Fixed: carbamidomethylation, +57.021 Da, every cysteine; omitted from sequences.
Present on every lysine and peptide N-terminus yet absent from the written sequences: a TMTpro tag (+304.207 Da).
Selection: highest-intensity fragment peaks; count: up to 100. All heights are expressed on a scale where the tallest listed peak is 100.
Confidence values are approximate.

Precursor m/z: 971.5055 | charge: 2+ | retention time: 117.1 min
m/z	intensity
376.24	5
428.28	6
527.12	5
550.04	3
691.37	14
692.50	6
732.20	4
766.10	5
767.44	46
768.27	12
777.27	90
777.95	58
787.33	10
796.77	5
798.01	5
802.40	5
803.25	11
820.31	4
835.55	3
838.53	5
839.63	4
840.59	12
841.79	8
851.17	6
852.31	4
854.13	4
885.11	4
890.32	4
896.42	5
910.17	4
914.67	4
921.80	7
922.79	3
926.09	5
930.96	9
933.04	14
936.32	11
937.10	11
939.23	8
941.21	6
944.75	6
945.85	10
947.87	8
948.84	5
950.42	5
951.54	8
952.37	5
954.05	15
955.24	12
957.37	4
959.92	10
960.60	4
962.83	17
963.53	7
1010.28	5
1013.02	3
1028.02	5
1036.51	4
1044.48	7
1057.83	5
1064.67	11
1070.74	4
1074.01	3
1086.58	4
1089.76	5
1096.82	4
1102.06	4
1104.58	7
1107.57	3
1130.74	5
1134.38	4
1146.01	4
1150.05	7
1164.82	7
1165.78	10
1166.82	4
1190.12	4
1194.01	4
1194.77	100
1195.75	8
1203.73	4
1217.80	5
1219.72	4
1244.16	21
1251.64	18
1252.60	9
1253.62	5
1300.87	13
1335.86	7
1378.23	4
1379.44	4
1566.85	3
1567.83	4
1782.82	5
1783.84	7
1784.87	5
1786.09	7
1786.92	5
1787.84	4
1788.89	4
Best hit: ASIDSSLENLSTASSR (confidence 0.90)
Mods: only the fixed ones | Molecular formula: C73[13C]7H137N21[15N]2O32 | Calculated monoisotopic mass: 1940.9976 Da | Precursor error: -0.6 ppm | Matched intensity: 10% | Backbone bonds with an ion: 3 of 15 | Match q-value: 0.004 | Protein: Ras GTPase-activating protein nGAP (RASAL2, Q9UJF2) | Neutral mass: 1940.996 Da
Peak labels:
376.24 → b_1
691.37 → b_4
692.50 → b_4 isotope
835.55 → y_8
960.60 → b_7-H2O
962.83 → p-H2O++
1107.57 → b_8
1203.73 → b_9-H2O
1251.64 → y_12
1252.60 → y_12 isotope
1566.85 → y_15
1567.83 → y_15 isotope

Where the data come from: The sample under study is from Homo sapiens. Conditions of this sample: strain: HEK293A; material: cells; extract: streptavidin pulldown of biotinylated proteins; multiplexed conditions: Galphaq(Q209L)-TurboID, Galphaq(wild type)-TurboID, TurboID-CaaX control. For digestion, trypsin was used. The fragmentation method was CID, and the measurements were made on Orbitrap Fusion. MS2 resolution: low (0.5 m/z tolerance).